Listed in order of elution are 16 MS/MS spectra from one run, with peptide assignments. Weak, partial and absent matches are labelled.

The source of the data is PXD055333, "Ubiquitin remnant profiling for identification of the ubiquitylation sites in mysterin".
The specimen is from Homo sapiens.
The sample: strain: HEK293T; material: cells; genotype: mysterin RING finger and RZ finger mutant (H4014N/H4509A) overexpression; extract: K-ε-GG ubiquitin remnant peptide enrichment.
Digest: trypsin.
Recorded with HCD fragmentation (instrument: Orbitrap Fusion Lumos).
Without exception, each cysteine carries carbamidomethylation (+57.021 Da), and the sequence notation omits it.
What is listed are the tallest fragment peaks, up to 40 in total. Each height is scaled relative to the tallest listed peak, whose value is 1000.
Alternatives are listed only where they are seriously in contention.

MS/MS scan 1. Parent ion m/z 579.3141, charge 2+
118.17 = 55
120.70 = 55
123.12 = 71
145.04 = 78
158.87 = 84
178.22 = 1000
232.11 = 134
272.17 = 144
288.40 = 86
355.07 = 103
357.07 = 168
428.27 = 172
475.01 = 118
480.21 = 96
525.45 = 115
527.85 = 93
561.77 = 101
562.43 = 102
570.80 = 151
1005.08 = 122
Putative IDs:
#1 CVK(+114.04)LDRPR - 90%
Elemental formula: C47H84N18O14S
Mass error: +0.1 ppm
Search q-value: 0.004
Order not fixed by the main ion series: C1-D5, P7-R8
Identified fragments:
272.17,y2
428.27,y3
232.11,a2
570.80,p-NH3++

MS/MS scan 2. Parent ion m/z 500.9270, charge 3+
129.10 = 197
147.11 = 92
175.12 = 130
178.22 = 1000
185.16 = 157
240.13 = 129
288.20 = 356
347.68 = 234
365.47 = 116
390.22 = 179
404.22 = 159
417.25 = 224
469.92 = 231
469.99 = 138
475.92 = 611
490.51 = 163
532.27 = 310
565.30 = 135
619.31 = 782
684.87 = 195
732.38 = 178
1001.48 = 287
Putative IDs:
#1 EK(+114.04)KPGDLSDELR - 65%
#2 EKK(+114.04)PGDLSDELR - 30%
The site of the modification is ambiguous.
Protein match: Splicing factor 3B subunit 2 (SF3B2, Q13435)
Identified fragments for the first candidate:
175.12,y1
288.20,y2
417.25,y3
532.27,y4
619.31,y5
732.38,y6
1001.48,y9
565.30,y10++

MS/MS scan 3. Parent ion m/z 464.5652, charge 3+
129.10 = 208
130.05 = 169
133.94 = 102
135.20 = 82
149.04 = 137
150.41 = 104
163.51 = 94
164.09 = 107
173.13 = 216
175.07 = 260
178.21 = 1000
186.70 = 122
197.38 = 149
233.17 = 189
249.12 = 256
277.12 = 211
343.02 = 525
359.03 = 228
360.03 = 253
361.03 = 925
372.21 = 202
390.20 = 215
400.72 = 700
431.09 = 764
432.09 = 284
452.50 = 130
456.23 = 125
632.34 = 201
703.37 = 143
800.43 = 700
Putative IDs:
#1 DSIFEPAK(+114.04)GGEK - 90%
Elemental formula: C60H94N16O22
Mass error: +0.7 ppm
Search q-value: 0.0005
Protein match: Double-stranded RNA-specific adenosine deaminase (ADAR, P55265)
Order not fixed by the main ion series: D1-E5, G9-K12
Identified fragments:
390.20,y4
632.34,y5
703.37,y6
800.43,y7
400.72,y7++
129.10,y1-H2O
456.23,y8-H2O++
175.07,a2

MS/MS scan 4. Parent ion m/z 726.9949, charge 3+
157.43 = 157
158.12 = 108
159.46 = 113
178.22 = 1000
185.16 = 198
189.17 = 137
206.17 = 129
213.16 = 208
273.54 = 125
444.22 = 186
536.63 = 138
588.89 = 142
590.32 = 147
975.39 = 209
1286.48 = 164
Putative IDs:
#1 VLEACSIACNK(+114.04)NTCPGDR - 60%
Identified fragments:
444.22,y4
213.16,b2
975.39,y16-NH3++
185.16,a2

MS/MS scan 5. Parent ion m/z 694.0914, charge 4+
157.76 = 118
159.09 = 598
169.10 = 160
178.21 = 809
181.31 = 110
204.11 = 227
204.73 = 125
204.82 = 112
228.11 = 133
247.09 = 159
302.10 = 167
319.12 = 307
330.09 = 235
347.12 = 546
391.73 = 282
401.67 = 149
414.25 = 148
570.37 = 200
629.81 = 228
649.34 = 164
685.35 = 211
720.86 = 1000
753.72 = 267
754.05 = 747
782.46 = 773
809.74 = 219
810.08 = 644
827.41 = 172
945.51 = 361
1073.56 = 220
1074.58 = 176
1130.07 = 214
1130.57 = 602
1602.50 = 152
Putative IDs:
#1 WCPAPDCHHVVK(+114.04)VQYPDAKPVR - 90%
Elemental formula: C123H185N37O33S2
Mass error: -0.4 ppm
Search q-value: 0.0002
Protein match: E3 ubiquitin-protein ligase ARIH1 (ARIH1, Q9Y4X5)
Order not fixed by the main ion series: W1-C2, P3-A4, P5-V13, P16-D17, A18-R22
Identified fragments:
570.37,y5
782.46,y7
391.73,y7++
945.51,y8
1073.56,y9
1130.07,y18++
753.72,y18+++
809.74,y20+++
347.12,b2
319.12,a2
159.09,imm(W)

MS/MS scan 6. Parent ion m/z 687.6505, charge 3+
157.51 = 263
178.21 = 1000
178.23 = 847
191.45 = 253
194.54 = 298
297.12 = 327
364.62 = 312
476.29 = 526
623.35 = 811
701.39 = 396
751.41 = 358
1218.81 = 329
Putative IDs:
#1 QGQISSNYDDAMQFSK(+114.04)K - 55%
Identified fragments:
476.29,y3
623.35,y4
751.41,y5
297.12,b3-NH3

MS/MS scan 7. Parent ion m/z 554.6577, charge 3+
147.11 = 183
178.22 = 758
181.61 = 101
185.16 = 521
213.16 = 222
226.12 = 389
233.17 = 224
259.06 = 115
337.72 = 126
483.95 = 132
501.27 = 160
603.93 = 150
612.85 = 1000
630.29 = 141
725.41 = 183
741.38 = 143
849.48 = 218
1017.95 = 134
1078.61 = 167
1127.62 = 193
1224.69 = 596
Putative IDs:
#1 IVPQPPLQK(+114.04)LSAEK - 85%
Elemental formula: C75H128N20O22
Mass error: +0.0 ppm
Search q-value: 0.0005
Protein match: Protein transport protein Sec24B (SEC24B, O95487)
Order not fixed by the main ion series: I1-V2, P3-Q4, P6-E13
Identified fragments:
147.11,y1
1127.62,y9
1224.69,y10
612.85,y10++
725.41,y12++
213.16,b2
185.16,a2
226.12,int PQ

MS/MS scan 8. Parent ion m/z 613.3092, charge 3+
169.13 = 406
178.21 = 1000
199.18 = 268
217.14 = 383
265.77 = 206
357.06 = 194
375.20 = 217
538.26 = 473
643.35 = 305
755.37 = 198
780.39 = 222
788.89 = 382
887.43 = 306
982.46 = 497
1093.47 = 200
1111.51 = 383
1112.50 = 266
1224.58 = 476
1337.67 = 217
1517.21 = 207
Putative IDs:
#1 LMQQLLESDK(+114.04)YAER - 99%
Elemental formula: C78H128N22O27S
Mass error: +1.0 ppm
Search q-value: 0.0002
Protein match: Stalled ribosome sensor GCN1 (GCN1, Q92616)
Order not fixed by the main ion series: L1-Q4, S8-D9, A12-R14
Identified fragments:
375.20,y3
538.26,y4
780.39,y5
982.46,y7
1111.51,y8
1224.58,y9
1337.67,y10
1093.47,y8-H2O
788.89,y12-NH3++
217.14,a2

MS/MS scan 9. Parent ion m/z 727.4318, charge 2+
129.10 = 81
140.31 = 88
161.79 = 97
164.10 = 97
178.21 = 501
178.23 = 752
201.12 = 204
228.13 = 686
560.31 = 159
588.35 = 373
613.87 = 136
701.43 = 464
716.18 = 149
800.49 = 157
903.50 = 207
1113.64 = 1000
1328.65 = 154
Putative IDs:
#1 VQIPIMLVGNK(+114.04)K - 85%
Elemental formula: C65H116N18O17S
Mass error: +0.3 ppm
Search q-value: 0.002
Protein match: GTP-binding protein Rheb (RHEB, Q15382)
Order not fixed by the main ion series: V1-Q2, P4-I5, M6-V8, G9-K12
Identified fragments:
560.31,y4
903.50,y7
1113.64,y9
613.87,y10++
228.13,b2
129.10,y1-H2O

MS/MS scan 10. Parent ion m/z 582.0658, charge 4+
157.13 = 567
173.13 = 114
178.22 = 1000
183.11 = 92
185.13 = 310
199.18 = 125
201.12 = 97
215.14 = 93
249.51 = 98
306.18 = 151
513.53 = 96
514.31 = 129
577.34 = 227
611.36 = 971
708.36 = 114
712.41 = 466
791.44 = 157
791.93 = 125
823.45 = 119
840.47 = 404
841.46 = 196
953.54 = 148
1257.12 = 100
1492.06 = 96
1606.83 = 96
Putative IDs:
#1 ALETSK(+114.04)ADLESLLQTPGGKPR - 90%
Elemental formula: C99H169N29O35
Mass error: +0.2 ppm
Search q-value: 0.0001
Protein match: Condensin-2 complex subunit G2 (NCAPG2, Q86XI2)
Order not fixed by the main ion series: A1-L2, E3-K6, A7-E10, S11-L12, G17-R21
Identified fragments:
514.31,y5
611.36,y6
306.18,y6++
712.41,y7
840.47,y8
953.54,y9
577.34,y11++
791.44,y15++
185.13,b2
823.45,y8-NH3
157.13,a2
173.13,int SL-CO
183.11,int SL-H2O
201.12,int SL

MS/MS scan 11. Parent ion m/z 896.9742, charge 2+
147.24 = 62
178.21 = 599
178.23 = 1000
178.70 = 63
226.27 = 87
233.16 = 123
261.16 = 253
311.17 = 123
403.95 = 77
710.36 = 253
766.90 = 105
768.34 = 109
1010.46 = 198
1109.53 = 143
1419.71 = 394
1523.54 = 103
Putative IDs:
#1 FIIPNVVK(+114.04)YSPNCK - 90%
Elemental formula: C82H129N21O22S
Mass error: -0.2 ppm
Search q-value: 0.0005
Protein match: L-lactate dehydrogenase A chain (LDHA, P00338)
Order not fixed by the main ion series: F1-I2, P4-V7, Y9-K14
Identified fragments:
768.34,y6
1010.46,y7
1419.71,y11
710.36,y11++
766.90,y12++
261.16,b2
233.16,a2
311.17,int PNV

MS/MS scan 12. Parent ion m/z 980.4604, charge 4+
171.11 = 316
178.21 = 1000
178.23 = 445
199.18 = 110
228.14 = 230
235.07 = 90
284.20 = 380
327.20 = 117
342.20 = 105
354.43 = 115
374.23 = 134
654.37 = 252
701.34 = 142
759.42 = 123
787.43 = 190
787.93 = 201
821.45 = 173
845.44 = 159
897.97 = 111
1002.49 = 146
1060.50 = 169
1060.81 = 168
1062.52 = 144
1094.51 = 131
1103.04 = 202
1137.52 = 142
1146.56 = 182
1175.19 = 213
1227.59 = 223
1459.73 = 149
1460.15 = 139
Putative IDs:
#1 AVLIDEVCTMNDGPHSALYTMMK(+114.04)DQYANYVVQK - 60%
Identified fragments:
374.23,y3
821.45,y7
1227.59,y10
171.11,b2
284.20,b3
1094.51,b20++
327.20,int VVQ
342.20,int LID

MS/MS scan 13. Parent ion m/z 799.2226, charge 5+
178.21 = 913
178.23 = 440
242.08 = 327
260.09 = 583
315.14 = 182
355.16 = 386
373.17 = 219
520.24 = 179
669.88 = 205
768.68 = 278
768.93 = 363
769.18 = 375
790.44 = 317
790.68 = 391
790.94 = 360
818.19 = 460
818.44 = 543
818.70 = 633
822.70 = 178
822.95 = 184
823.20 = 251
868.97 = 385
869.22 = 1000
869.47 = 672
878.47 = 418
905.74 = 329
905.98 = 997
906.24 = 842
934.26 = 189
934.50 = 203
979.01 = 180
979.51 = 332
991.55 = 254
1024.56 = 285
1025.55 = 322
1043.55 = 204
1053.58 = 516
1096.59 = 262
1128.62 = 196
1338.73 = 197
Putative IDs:
#1 DGSLFWQSPK(+114.04)RPPSPIKFDLNEPLHLSFLQNAAK - 70%
#2 DGSLFWQSPKRPPSPIK(+114.04)FDLNEPLHLSFLQNAAK - 20%
The site of the modification is ambiguous.
Protein match: Ubiquitin-like modifier-activating enzyme 6 (UBA6, A0AVT1)
Identified fragments for the first candidate:
878.47,y8
991.55,y9
1128.62,y10
669.88,y12++
979.01,y17++
1024.56,y26+++
1053.58,y27+++
260.09,b3
373.17,b4
520.24,b5
242.08,b3-H2O
355.16,b4-H2O
979.51,y17++ iso1

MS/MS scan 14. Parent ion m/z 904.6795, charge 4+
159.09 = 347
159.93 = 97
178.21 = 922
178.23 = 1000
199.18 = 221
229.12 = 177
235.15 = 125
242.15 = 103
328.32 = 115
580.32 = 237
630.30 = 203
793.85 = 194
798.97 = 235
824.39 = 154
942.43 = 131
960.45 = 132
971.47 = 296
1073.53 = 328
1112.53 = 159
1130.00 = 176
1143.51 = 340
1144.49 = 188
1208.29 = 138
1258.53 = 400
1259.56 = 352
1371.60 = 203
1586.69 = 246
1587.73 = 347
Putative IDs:
#1 LITETNCQLWVVEEQSVSQIDGDFEDYK(+114.04)R - 90%
Elemental formula: C156H239N41O56S
Mass error: +1.5 ppm
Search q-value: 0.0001
Protein match: ATP-binding cassette sub-family F member 1 (ABCF1, Q8NE71)
Order not fixed by the main ion series: L1-Q8, W10-V17, S18-Q19, G22-D23, E25-D26, Y27-R29
Identified fragments:
580.32,y3
824.39,y5
971.47,y6
1143.51,y8
1258.53,y9
1371.60,y10
1586.69,y12
793.85,y12++
960.45,b8
1073.53,b9
942.43,b8-H2O
199.18,a2
229.12,int VE
242.15,int QL
159.09,imm(W)

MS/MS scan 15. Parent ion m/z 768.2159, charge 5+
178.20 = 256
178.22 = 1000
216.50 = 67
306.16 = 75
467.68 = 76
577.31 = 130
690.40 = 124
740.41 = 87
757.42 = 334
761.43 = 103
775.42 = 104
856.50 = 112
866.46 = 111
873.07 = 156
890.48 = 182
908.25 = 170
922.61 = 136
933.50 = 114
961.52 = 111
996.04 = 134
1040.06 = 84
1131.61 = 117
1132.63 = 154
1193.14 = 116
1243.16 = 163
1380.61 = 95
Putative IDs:
#1 GK(+114.04)SLTGVVNAQALTSAFSPHTKPWIGLAEALGTLMR - 90%
Elemental formula: C171H278N48O50S
Mass error: +0.6 ppm
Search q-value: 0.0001
Protein match: D-3-phosphoglycerate dehydrogenase (PHGDH, O43175)
Order not fixed by the main ion series: G1-V7, N9-A12, L13-S18, P19-I25, G26-L27, G32-L34, M35-R36
Identified fragments:
306.16,y2
577.31,y5
690.40,y6
761.43,y7
890.48,y8
961.52,y9
1131.61,y11
996.04,y18++
866.46,y24+++
757.42,b7
856.50,b8

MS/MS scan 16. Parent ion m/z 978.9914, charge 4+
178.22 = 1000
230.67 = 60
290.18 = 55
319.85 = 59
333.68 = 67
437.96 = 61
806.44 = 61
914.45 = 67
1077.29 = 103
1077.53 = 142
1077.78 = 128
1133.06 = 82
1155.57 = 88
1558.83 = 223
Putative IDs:
#1 ENLSK(+114.04)DLYLISQMDSDQFIPIWTVANMEEIKK - 60%
Identified fragments:
1558.83,y13
914.45,b7
1077.53,b8